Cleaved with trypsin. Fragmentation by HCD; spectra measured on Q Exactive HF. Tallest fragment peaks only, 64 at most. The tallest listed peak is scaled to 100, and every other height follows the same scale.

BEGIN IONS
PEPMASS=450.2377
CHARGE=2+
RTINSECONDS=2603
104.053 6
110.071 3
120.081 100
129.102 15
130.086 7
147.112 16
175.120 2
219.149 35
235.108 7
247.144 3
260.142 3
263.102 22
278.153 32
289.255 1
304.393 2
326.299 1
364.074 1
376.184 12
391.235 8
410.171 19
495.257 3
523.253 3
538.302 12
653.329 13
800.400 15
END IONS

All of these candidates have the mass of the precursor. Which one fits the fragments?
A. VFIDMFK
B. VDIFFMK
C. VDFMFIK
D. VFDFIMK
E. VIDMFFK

Best fit: D
Series b and y, matched ions: 4 for A, 3 for B, 3 for C, 7 for D and 2 for E.

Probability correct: 99%
Marked peaks: 104.053 (M immonium), 120.081 (F immonium), 129.102 (y1-H2O), 130.086 (y1-NH3), 147.112 (y1), 219.149 (a2), 235.108 (internal FD-CO), 247.144 (b2), 260.142 (y2-H2O), 263.102 (internal FD), 278.153 (y2), 376.184 (internal DFI), 391.235 (y3), 410.171 (internal FDF), 523.253 (internal FDFI), 538.302 (y4), 653.329 (y5), 800.400 (y6)